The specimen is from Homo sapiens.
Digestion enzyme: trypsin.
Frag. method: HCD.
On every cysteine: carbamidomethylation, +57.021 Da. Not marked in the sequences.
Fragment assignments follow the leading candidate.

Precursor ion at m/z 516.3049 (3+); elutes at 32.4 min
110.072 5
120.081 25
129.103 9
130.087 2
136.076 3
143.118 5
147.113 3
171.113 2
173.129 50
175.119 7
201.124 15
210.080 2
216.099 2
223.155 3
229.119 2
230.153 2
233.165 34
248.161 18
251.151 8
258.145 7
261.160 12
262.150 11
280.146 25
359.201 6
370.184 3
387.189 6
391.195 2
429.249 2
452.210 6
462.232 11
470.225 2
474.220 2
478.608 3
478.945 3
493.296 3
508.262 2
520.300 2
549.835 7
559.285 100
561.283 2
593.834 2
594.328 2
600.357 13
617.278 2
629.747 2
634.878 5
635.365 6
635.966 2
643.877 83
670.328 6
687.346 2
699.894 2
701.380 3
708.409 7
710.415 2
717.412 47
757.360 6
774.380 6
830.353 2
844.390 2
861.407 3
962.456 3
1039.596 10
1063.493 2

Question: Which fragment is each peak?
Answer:
y1	147.113
y2	248.161
y6	701.380
y7^2	429.249
y8^2	493.296
y9^2	549.835
y10^2	600.357
y11^2	643.877
y12^2	717.412
y12^3	478.608
b2	261.160
y1-H2O	129.103
y1-NH3	130.087
y2-H2O	230.153
y11-H2O^2	634.878
y11-NH3^2	635.365
y12-H2O^2	708.409
a2	233.165
int(VE)	229.119
F immonium	120.081
y12^3 13C	478.945

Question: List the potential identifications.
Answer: IFSTLKRPQVETK [near certain, 99%]
Probably mixed in: SIGLDTTSSQPAESR/3 at m/z 516.92, with y1 175.119, b2 201.124, b3 258.145, y2 262.150, y3 391.195, y4 462.232, y5 559.285, y6 687.346, y7 774.380, y8 861.407, y9 962.456